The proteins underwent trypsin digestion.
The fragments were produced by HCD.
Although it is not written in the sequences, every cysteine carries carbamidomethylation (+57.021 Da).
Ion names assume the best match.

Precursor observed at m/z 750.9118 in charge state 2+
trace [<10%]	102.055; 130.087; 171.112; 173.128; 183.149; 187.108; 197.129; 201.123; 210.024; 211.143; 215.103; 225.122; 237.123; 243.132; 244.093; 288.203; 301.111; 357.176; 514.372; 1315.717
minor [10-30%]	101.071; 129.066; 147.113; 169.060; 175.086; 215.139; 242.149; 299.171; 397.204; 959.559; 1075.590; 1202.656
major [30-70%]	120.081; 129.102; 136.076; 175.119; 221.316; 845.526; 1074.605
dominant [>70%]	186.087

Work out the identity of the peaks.
175.119 y1
288.203 y2
514.372 y4
845.526 y7
959.559 y8
1074.605 y9
1202.656 y10
186.087 b2
299.171 b3
169.060 b2-NH3
242.149 int(QL)
244.093 int(QD)
357.176 int(LQD)
101.071 immonium Q
136.076 immonium Y

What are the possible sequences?
GQLQDNPAYLLLR, almost certain, 99%